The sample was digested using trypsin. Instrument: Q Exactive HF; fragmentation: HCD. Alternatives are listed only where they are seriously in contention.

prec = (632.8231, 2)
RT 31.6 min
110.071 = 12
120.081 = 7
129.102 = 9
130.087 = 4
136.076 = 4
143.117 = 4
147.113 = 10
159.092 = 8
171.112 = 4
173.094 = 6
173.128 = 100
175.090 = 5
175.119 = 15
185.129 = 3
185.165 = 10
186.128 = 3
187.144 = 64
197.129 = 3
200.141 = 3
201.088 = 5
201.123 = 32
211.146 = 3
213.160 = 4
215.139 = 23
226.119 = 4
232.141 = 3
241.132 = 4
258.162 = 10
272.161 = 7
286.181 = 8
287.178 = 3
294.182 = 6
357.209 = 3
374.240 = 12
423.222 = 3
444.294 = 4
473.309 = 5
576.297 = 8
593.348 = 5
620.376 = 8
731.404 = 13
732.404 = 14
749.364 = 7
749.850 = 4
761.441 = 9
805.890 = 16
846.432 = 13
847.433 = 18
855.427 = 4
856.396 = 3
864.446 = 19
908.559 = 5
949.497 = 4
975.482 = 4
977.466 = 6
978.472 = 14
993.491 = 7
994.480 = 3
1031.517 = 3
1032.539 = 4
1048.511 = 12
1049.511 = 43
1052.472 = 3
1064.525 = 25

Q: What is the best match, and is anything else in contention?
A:
1. TVAEN(deam)EFVNLK | very high, 98%

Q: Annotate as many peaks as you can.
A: 120.081 imm(F); 129.102 y(1)-H2O; 130.087 y(1)-NH3; 143.117 internal-VA-CO; 147.113 y(1); 171.112 internal-VA; 173.094 internal-AE-CO; 173.128 a(2); 201.088 internal-AE; 201.123 b(2); 272.161 b(3); 374.240 y(3); 473.309 y(4); 620.376 y(5); 731.404 y(6)-H2O; 846.432 y(7)-H2O; 864.446 y(7); 975.482 y(8)-H2O; 993.491 y(8); 1064.525 y(9)

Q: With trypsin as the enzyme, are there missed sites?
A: No.

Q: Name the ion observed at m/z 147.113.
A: m/z: 147.113 | Ion: y(1) | Description: the last residue (K), charge 1+

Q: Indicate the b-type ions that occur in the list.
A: b2 and b3.

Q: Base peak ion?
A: The peak at m/z 173.128 is assigned to a(2), which represents the first 2 residues (TV), charge 1+, minus CO.